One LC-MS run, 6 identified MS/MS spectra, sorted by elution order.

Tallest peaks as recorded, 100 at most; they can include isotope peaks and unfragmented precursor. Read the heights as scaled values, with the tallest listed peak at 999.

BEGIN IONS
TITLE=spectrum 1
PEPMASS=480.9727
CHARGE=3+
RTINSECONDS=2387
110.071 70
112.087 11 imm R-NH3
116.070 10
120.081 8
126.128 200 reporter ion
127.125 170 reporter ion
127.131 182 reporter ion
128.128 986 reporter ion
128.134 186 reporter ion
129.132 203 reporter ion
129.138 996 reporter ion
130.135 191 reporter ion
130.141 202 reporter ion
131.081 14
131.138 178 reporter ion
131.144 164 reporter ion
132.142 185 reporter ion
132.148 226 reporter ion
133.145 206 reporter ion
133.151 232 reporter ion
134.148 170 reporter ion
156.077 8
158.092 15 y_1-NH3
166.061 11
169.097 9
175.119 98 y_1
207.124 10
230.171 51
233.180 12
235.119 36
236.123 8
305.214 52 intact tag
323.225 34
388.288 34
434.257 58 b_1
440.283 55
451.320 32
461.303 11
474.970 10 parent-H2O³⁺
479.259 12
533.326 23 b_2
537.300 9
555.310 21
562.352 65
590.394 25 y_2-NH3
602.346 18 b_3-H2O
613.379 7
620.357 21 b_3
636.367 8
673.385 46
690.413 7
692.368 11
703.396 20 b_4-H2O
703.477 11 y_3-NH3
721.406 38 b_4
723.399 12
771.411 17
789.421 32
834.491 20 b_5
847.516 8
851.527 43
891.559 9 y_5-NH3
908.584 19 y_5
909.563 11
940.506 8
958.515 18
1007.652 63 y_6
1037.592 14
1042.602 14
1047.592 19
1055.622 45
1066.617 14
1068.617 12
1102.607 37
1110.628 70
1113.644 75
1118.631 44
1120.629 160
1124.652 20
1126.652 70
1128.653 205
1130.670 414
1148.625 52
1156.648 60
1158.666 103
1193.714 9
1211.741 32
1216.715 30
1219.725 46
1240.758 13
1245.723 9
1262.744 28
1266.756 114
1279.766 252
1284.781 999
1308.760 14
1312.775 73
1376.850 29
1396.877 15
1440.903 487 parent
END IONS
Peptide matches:
#1 (+304.21)-EVSTLK(+304.21)R (strong, 90%)

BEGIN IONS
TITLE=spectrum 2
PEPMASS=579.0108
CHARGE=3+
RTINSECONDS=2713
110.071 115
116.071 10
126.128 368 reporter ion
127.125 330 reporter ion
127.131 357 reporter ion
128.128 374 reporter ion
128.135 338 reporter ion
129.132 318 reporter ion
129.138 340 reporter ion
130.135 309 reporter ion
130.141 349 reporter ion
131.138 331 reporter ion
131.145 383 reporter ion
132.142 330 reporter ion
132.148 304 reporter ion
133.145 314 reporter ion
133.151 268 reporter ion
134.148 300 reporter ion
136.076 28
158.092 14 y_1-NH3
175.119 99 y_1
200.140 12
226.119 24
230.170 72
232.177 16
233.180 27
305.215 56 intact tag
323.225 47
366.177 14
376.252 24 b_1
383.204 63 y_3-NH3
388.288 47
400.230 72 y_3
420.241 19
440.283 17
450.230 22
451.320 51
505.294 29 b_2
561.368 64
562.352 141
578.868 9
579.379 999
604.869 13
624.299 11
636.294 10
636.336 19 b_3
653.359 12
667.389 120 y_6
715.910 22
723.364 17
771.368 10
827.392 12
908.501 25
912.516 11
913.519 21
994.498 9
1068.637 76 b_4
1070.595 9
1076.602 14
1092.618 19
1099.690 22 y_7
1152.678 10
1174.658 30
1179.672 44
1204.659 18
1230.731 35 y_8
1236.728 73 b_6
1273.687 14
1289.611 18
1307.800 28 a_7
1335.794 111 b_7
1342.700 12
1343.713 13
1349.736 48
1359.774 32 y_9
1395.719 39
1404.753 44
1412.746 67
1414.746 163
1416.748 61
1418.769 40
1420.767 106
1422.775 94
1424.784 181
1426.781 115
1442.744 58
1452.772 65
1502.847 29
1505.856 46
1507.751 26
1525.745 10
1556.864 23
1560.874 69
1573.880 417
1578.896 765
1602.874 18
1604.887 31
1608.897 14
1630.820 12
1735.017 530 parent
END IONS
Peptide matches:
#1 (+304.21)-AEMK(+304.21)PAVPQR (very strong, 99%)

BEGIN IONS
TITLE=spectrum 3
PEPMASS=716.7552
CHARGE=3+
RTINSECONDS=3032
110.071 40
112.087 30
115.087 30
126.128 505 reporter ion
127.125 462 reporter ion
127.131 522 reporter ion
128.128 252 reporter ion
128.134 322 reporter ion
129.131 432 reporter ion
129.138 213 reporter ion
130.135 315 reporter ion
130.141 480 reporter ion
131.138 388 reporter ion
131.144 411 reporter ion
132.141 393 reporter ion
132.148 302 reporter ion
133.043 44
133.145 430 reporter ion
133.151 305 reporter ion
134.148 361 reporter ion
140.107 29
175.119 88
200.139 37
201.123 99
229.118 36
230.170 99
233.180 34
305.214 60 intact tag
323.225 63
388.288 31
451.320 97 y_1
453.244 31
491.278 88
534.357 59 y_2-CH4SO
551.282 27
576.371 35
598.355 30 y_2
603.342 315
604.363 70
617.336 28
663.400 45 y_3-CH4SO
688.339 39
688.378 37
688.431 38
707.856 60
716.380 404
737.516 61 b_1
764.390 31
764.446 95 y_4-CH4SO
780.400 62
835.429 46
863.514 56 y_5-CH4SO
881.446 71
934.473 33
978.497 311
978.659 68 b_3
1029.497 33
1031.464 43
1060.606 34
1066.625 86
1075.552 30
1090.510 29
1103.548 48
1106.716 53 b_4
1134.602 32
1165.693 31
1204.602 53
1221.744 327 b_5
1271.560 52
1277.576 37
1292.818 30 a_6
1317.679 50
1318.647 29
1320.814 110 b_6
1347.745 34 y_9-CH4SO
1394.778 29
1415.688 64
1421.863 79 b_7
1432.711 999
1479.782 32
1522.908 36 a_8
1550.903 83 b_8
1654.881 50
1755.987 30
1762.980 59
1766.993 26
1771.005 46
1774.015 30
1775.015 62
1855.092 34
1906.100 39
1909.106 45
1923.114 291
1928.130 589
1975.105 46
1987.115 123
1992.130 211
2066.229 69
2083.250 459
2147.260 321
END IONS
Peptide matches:
#1 (+304.21)-K(+304.21)LQQDVTEM(+15.99)K(+304.21) (strong, 90%)

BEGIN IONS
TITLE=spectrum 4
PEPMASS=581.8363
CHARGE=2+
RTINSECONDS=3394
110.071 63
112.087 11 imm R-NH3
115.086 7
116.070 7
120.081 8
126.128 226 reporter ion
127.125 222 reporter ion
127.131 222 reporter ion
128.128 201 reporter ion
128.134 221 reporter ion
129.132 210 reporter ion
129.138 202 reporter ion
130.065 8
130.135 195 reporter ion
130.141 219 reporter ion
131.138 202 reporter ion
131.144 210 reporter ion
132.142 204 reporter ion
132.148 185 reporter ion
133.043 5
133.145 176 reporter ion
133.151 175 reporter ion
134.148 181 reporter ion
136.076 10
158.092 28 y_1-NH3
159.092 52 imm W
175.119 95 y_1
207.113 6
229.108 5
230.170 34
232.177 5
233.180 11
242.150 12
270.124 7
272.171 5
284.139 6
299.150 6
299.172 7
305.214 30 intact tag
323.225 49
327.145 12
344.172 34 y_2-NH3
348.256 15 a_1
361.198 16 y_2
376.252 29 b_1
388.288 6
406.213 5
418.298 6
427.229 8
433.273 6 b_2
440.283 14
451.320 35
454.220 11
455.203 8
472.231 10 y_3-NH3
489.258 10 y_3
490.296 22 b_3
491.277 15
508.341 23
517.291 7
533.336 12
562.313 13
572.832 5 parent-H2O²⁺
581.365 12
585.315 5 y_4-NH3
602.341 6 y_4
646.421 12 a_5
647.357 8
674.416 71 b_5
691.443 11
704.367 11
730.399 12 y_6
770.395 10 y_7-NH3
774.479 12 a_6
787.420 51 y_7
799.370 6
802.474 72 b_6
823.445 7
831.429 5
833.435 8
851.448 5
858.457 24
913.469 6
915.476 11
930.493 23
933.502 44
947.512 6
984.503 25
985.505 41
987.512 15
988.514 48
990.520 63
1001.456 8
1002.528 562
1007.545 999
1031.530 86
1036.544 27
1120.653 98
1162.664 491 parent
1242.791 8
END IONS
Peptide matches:
#1 (+304.21)-AGGALQWR (strong, 90%)

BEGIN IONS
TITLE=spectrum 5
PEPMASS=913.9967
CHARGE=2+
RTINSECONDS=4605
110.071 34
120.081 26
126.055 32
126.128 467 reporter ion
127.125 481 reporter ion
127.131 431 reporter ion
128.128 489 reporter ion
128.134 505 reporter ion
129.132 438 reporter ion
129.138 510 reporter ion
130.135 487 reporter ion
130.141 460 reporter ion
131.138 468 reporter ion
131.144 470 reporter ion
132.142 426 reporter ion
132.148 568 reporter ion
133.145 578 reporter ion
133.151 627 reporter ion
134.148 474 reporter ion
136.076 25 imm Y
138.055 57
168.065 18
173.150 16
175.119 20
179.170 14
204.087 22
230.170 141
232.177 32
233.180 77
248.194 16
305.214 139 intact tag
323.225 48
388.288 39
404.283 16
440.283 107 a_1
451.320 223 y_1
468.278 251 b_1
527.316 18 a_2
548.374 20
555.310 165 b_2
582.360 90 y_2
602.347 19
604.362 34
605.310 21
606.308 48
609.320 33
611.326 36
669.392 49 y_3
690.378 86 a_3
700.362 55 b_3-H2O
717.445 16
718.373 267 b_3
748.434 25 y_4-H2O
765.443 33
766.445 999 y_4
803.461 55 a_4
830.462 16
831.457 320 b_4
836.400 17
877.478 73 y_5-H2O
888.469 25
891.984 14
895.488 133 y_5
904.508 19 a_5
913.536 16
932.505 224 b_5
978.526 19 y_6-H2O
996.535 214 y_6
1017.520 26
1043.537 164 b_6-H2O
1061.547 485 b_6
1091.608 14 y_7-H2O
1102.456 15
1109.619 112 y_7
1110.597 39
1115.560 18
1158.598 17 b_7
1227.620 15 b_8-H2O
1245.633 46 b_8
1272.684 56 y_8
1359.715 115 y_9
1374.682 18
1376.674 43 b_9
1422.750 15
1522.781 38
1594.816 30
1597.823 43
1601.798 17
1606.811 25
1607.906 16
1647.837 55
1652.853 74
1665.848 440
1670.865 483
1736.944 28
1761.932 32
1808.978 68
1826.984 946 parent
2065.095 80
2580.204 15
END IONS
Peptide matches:
#1 (+304.21)-YSYLTEPSMK(+304.21) (very strong, 99%)

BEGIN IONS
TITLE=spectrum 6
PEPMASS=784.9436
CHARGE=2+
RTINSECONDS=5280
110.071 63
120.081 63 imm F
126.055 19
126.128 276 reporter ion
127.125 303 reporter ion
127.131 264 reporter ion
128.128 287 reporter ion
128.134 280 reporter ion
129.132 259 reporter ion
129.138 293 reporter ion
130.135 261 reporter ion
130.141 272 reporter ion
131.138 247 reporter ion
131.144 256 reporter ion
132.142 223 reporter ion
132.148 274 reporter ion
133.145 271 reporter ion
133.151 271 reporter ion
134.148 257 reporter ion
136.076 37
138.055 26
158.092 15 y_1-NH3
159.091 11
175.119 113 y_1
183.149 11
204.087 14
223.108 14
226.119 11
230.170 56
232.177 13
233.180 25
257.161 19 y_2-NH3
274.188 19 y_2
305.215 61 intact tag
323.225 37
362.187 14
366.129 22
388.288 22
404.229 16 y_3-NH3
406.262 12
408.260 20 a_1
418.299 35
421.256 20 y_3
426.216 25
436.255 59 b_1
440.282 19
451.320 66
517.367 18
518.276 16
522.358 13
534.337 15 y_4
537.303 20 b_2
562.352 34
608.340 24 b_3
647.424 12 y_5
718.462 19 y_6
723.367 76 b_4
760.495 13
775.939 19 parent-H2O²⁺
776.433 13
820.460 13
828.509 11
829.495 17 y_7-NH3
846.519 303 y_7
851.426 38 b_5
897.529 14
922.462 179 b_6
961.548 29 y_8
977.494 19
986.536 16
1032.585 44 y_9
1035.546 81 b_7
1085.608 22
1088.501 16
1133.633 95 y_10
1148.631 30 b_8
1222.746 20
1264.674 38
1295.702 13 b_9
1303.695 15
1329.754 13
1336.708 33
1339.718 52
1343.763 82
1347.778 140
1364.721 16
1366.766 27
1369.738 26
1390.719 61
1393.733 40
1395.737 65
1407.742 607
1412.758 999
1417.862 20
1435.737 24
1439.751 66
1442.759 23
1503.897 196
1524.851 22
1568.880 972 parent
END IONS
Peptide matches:
#1 (+304.21)-MTADQAIIFVR (very strong, 99%)

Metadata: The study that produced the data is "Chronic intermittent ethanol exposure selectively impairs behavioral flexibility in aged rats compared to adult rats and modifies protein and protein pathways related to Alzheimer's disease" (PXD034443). The sample comes from Rattus norvegicus. Recorded for this sample: material: hippocampus; time: young adult (8 weeks old at start); tmt mix: ethanol gavage and water gavage rats; fraction: 8. Enzyme used for proteolysis: trypsin. MS used: Q Exactive HF.